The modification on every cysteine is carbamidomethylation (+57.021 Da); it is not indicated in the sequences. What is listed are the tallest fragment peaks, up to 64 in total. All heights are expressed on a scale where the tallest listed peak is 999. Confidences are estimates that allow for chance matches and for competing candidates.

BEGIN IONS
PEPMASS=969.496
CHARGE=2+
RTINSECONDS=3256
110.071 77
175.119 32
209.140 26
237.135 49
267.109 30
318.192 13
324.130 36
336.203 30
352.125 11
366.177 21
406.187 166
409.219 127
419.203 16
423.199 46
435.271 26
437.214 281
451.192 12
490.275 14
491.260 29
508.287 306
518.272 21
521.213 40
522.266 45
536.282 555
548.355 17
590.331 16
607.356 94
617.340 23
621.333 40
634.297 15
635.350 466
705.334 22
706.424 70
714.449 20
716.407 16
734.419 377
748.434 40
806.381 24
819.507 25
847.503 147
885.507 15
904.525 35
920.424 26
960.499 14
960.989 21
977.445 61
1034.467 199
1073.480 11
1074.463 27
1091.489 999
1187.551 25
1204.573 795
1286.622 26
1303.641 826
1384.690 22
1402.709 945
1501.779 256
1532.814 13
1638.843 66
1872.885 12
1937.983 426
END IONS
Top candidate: LGEHVVVIGGGNTAIDCAR (confidence 0.99)
Modified residues: only the fixed ones
Calculated mass: 1936.9789 Da
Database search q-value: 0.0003
Residues the ladder does not order: L1-E3, C17-A18
Assignments:
- 1091.489: y11
- 1402.709: y14
- 1303.641: y13
- 1204.573: y12
- 536.282: b5
- 635.350: b6
- 1937.983: precursor
- 734.419: b7
- 508.287: a5
- 437.214: b4
- 1501.779: y15
- 1034.467: y10
- 406.187: y3
- 847.503: b8
- 409.219: a4
- 607.356: a6
- 110.071: imm H
- 706.424: a7
- 1638.843: y16
- 977.445: y9
- 237.135: internal HV
- 423.199: internal GEHV
- 521.213: y4
- 324.130: internal GEH
- 904.525: b9
- 175.119: y1
- 267.109: internal EH
- 336.203: internal HVV
- 1074.463: y11-NH3
- 435.271: internal HVVV
- 920.424: y8
- 1286.622: y13-NH3
- 209.140: internal HV-CO
- 1187.551: y12-NH3
- 819.507: a8
- 806.381: y7
- 1384.690: y14-H2O
- 705.334: y6
- 960.989: precursor-NH3²⁺
- 366.177: internal EHV
- 518.272: b5-H2O
- 716.407: b7-H2O
- 419.203: b4-H2O
- 634.297: y5
- 960.499: precursor-H2O²⁺
- 1532.814: b16
- 1073.480: y11-H2O

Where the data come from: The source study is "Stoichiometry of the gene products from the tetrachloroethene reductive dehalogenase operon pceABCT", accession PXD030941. Digestion enzyme: trypsin. Instrument used: Orbitrap Exploris 480.